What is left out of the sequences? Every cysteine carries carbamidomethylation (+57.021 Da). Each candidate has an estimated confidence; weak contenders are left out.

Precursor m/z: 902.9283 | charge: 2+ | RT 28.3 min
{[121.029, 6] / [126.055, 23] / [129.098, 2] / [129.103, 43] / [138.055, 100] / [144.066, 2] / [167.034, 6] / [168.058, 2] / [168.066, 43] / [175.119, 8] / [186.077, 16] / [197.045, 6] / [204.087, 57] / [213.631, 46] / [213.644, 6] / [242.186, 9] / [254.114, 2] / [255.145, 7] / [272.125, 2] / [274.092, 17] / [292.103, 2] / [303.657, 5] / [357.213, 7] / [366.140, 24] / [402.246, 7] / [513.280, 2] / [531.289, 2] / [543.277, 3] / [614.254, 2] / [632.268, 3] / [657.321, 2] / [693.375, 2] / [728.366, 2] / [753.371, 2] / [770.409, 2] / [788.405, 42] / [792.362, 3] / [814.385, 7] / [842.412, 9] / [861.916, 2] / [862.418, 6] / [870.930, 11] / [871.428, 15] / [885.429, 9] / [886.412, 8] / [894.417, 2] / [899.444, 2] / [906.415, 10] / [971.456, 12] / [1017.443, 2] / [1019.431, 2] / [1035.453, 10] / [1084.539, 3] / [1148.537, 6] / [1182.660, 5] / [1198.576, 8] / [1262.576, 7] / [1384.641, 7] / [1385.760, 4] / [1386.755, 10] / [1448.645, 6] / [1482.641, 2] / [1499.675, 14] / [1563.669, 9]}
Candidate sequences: {"LKDGENLENNM(+15.99)ENLR": 0.90}
Chemical formula: C72H121N23O29S
Theoretical neutral mass: 1803.8421 Da
Error: -0.0 ppm
Intensity explained: 26%
Backbone bonds with an ion: 10 of 14
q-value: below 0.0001
Protein match: Ras GTPase-activating protein 3 (RASA3, Q14644)
Location: 417-431
Protein's organism: Homo sapiens
Neutral mass: 1803.842 Da
Order not shown by the fragments: L1-K2, G4-E5, N10-M11, N13-L14
Annotated peaks:
175.119	y1
242.186	b2
357.213	b3
402.246	y3
513.280	y4-H2O
531.289	y4
543.277	b5
657.321	b6
728.366	y6-CH4SO
753.371	b7-NH3
770.409	b7
792.362	y6
842.412	y7-CH4SO
870.930	precursor-CH4SO^2+
871.428	precursor-CH4SO^2+ isotope
894.417	precursor-NH3^2+
899.444	b8
906.415	y7
971.456	y8-CH4SO
1017.443	y8-H2O
1035.453	y8
1084.539	y9-CH4SO
1148.537	y9
1198.576	y10-CH4SO
1262.576	y10
1384.641	y12-CH4SO
1448.645	y12
1499.675	y13-CH4SO
1563.669	y13

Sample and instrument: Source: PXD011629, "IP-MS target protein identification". Conditions of this sample: material: SDS-PAGE gel band of immunoprecipitate; treatment: immunoprecipitation with monoclonal antibody; extract: antibody pull-down, in-gel digest. Proteins were cut into peptides with trypsin. Precursors were fragmented using HCD.